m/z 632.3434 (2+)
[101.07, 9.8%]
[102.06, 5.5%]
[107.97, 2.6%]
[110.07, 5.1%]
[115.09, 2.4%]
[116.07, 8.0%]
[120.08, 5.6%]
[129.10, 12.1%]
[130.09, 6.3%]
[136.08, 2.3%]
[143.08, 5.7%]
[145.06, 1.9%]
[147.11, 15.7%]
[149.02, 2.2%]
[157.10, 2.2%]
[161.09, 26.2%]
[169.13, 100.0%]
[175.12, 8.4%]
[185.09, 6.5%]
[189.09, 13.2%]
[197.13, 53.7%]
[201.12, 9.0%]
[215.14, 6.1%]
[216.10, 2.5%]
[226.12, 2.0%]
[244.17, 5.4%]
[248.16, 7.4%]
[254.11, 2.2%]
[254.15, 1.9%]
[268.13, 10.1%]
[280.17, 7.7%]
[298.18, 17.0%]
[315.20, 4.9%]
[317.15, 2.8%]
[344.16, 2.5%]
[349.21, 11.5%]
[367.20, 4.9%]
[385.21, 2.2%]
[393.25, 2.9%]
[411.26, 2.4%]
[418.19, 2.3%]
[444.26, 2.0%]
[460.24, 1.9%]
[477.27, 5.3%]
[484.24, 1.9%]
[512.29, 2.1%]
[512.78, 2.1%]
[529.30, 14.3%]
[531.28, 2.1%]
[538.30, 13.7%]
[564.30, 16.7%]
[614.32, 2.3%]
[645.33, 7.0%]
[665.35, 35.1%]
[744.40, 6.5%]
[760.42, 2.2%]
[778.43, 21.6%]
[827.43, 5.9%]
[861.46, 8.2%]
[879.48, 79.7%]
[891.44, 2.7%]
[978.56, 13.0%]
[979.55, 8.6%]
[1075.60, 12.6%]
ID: TSPVTLTSQTTK
Certainty: secure
PTMs: none | Matched intensity: 81% | Bond coverage: 9 of 11 | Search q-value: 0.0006 | Protein: Cyclic AMP-dependent transcription factor ATF-1 (ATF1, P18846) | Position in protein: 197-208 | Termini: one end was not made by the enzyme
Interpreted peaks: 101.07 immonium Q, 129.10 y1-H2O, 130.09 y1-NH3, 147.11 y1, 157.10 int SP-CO, 161.09 a2, 169.13 int PV-CO, 185.09 int SP, 189.09 b2, 197.13 int PV, 201.12 int VT, 215.14 int TL, 216.10 int SQ, 248.16 y2, 268.13 b3-H2O, 280.17 int PVT-H2O, 298.18 int PVT, 317.15 int TSQ, 349.21 y3, 367.20 b4-H2O, 385.21 b4, 411.26 int PVTL, 418.19 int TSQT, 460.24 y4-NH3, 477.27 y4, 529.30 y10-H2O^2, 538.30 y10^2, 564.30 y5, 665.35 y6, 760.42 y7-H2O, 778.43 y7, 861.46 y8-H2O, 879.48 y8, 1075.60 y10

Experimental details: In terms of species, the sample is from Homo sapiens. The sample: material: nuclear extract of leukemia cells; extract: BRD4 immunopurification, on-bead digest. The digest was prepared with trypsin. The mass spectrometer used was Q Exactive, with HCD as the fragmentation method.